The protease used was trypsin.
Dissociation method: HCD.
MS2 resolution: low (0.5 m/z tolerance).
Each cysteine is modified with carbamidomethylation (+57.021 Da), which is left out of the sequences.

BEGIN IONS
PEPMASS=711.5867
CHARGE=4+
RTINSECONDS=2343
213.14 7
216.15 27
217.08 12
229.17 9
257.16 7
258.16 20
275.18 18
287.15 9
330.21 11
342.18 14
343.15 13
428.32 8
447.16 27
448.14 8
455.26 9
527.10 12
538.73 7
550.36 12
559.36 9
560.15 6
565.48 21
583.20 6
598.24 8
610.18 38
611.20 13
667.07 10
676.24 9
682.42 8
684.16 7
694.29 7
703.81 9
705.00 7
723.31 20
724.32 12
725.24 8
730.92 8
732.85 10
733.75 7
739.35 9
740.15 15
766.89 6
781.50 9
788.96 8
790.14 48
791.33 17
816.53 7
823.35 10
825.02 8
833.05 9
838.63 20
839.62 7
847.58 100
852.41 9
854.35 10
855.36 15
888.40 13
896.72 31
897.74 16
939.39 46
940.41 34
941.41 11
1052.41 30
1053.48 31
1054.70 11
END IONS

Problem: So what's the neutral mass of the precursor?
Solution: 2842.318 Da, found by subtracting 1.00728 from the m/z and multiplying the difference by 4.

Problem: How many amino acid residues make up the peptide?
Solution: It has 25 residues.

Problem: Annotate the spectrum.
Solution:
| m/z | ion |
|---|---|
| 216.15 | b2 |
| 257.16 | y2-H2O |
| 258.16 | y2-NH3 |
| 275.18 | y2 |
| 287.15 | b3 |
| 447.16 | y4 |
| 448.14 | y4 M+1 |
| 527.10 | b14+++ or y9++ |
| 610.18 | y5 |
| 611.20 | y5 M+1 |
| 676.24 | b12++ |
| 723.31 | y6 |
| 724.32 | y6 M+1 |
| 732.85 | b13++ |
| 790.14 | b14++ |
| 847.58 | y15++ |
| 852.41 | y7 |
| 896.72 | b16++ |
| 939.39 | y8 |
| 940.41 | y8 M+1 |
| 1052.41 | y9 |

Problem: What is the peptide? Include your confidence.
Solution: TNAGCCLHVHTVNNNVISELYGDQK, probability 0.99